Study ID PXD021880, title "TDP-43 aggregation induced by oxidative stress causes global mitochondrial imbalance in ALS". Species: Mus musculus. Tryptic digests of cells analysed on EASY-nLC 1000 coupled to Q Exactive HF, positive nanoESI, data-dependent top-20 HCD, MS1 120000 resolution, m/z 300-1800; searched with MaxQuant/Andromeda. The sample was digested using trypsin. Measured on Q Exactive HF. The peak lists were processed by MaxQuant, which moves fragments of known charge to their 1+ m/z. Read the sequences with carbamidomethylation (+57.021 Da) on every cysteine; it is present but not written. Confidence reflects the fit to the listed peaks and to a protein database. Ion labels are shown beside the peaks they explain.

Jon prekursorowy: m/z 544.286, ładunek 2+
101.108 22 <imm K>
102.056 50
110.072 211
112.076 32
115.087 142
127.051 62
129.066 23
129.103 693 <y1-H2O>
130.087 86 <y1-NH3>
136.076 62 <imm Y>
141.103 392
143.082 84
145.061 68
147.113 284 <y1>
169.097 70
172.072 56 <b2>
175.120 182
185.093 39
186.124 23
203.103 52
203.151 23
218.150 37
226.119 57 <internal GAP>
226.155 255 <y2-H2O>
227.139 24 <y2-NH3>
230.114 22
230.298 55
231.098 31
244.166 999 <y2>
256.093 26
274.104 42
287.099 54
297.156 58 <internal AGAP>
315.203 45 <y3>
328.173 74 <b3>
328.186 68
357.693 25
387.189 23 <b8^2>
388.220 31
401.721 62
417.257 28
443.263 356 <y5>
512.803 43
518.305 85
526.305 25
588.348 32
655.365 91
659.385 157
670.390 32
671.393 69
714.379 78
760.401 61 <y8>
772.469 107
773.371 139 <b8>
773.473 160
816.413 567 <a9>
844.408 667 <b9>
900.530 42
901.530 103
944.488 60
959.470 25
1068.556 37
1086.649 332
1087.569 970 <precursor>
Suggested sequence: GNRPGYAGAPK
Posterior probability: 0.99
Molecular formula: C47H74N16O14
Monoisotopic mass: 1086.5570 Da
Explained intensity: 62%
Protein's organism: Mus musculus